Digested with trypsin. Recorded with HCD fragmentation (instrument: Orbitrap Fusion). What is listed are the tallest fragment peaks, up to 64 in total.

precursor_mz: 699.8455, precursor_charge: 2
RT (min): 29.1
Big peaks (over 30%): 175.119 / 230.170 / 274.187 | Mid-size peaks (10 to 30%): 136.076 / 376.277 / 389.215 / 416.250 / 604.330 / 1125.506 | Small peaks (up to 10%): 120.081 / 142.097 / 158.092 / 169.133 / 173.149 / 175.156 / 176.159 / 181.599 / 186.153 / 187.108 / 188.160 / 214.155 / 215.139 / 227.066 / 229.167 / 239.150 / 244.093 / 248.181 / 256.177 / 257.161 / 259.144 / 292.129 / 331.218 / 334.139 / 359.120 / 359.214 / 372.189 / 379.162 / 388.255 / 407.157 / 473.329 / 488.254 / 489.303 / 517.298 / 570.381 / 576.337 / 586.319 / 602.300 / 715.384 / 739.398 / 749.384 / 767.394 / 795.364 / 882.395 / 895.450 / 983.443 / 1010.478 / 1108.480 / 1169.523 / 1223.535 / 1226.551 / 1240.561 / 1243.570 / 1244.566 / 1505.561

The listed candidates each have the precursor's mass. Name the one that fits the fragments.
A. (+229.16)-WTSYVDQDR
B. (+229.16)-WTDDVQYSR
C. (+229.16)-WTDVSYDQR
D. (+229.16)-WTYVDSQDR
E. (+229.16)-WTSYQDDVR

Answer: E
b and y ions matched: 8 for A, 5 for B, 5 for C, 5 for D and 13 for E.

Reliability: 0.99
Fragment assignments: 175.119 = y1+; 274.187 = y2+; 389.215 = y3+; 795.364 = y6+; 882.395 = y7+; 983.443 = y8+; 416.250 = b1+; 517.298 = b2+; 604.330 = b3+; 767.394 = b4+; 895.450 = b5+; 1010.478 = b6+; 1125.506 = b7+; 158.092 = y1-NH3+; 256.177 = y2-H2O+; 257.161 = y2-NH3+; 372.189 = y3-NH3+; 586.319 = b3-H2O+; 749.384 = b4-H2O+; 1108.480 = b7-NH3+; 388.255 = a1+; 489.303 = a2+; 576.337 = a3+; 739.398 = a4+; 244.093 = internal QD; 292.129 = internal YQ; 359.120 = internal QDD; 379.162 = internal SYQ; 407.157 = internal YQD; 136.076 = imm. Y; 230.170 = intact tag